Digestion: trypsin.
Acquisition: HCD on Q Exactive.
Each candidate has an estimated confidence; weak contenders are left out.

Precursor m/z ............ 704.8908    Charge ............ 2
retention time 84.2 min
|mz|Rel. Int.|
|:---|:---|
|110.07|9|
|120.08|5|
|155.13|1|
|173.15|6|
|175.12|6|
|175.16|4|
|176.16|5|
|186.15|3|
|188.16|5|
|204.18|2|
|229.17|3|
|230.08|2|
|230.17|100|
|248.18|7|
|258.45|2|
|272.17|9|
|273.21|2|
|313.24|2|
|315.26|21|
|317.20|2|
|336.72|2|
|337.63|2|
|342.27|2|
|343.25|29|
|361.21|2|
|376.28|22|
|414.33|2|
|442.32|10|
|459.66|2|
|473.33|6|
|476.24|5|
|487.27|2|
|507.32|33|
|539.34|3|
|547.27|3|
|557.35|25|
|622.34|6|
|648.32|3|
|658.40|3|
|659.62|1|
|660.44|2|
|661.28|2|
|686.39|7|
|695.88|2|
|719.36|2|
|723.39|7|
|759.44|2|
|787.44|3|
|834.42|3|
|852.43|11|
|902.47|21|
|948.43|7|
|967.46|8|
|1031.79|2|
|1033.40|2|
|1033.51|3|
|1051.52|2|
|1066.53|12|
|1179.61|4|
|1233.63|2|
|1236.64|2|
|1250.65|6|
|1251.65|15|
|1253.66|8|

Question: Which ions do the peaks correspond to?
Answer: 376.28 is y1 +K(+229.16), 507.32 is y2 +M, 622.34 is y3 +D, 723.39 is y4 +T, 852.43 is y5 +E, 967.46 is y6 +D, 1066.53 is y7 +V, 343.25 is b1 +(+229.16)-I, 442.32 is b2 +V, 557.35 is b3 +D, 686.39 is b4 +E, 787.44 is b5 +T, 902.47 is b6 +D, 1033.51 is b7 +M, 834.42 is y5-H2O, 539.34 is b3-H2O, 315.26 is a1, 414.33 is a2, 658.40 is a4, 759.44 is a5, 695.88 is p-H2O++, 230.17 is intact tag

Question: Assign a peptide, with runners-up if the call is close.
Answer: (+229.16)-IVDETDMK(+229.16) [high]

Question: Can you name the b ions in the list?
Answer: b1, b2, b3, b4, b5, b6 and b7.

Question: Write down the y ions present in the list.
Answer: y1, y2, y3, y4, y5, y6 and y7.